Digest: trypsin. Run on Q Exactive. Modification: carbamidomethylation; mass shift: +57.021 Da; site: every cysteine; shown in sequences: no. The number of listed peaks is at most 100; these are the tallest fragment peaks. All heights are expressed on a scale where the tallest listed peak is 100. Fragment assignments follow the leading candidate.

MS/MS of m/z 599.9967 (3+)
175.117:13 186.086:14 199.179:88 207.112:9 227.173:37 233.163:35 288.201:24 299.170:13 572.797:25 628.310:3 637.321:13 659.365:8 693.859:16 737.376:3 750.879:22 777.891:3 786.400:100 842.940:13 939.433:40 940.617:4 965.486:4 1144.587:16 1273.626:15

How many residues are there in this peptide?
Length: 16 residues.

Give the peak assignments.
175.117 (y(1) +R) | 288.201 (y(2) +L) | 659.365 (y(5) +LEE) | 1144.587 (y(10)) | 572.797 (y(10)^2+) | 1273.626 (y(11) +E) | 637.321 (y(11)^2+) | 693.859 (y(12)^2+ +I) | 750.879 (y(13)^2+ +N) | 786.400 (y(14)^2+ +A) | 842.940 (y(15)^2+ +L) | 227.173 (b(2) +LL) | 628.310 (y(11)-H2O^2+) | 777.891 (y(14)-NH3^2+) | 199.179 (a(2)) | 186.086 (internal-AN) | 299.170 (internal-LAN)

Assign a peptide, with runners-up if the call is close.
1) LLANIEGGNKELEELR | 0.99

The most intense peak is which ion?
m/z 786.400 is y(14)^2+: the last 14 residues (ANIEGGNKELEELR), charge 2+.